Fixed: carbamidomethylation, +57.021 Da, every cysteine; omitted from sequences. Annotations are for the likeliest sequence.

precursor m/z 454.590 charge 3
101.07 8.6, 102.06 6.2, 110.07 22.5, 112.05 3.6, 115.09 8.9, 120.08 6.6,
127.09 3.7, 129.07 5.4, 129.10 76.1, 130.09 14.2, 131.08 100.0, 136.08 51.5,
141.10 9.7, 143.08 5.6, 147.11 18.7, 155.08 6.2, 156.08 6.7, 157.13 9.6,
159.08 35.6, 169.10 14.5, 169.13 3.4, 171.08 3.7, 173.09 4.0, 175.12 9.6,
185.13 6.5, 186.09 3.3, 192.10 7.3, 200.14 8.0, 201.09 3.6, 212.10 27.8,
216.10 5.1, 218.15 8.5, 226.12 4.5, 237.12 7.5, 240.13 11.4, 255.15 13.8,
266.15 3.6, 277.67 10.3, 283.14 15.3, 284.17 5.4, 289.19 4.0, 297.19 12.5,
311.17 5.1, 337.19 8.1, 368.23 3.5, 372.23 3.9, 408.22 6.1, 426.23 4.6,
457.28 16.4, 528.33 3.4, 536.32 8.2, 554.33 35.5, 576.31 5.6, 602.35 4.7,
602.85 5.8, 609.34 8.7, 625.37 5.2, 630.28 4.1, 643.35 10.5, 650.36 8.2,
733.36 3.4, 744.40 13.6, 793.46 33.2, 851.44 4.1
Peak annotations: 147.11 y1, 218.15 y2, 289.19 y3, 457.28 y5, 554.33 y6, 277.67 y6^2+, 625.37 y7, 793.46 y9, 602.35 y14^2+, 159.08 b2, 216.10 b3, 129.10 y1-H2O, 130.09 y1-NH3, 200.14 y2-H2O, 131.08 a2, 186.09 int. AGG, 212.10 int. GGP, 226.12 int. GPA, 240.13 int. PAA, 266.15 int. APP, 283.14 int. AGGP, 297.19 int. PAK, 311.17 int. PAAA, 337.19 int. PAAP, 368.23 int. AKPA, 408.22 int. PPAAA, 536.32 int. PAKPAA, 602.85 y14^2+ iso1
First choice: SAGGPAKPAAPPAAAK, 99%
PTMs: none
Chemical formula: C60H100N18O18
Matched intensity: 62%
Cleavages seen: 9 of 15
Specificity: one end was not made by the enzyme

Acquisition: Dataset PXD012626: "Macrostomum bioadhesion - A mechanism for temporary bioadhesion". The sample was obtained from Macrostomum lignano. The digest was prepared with trypsin. Tandem mass spectra were obtained on Q Exactive by means of HCD fragmentation.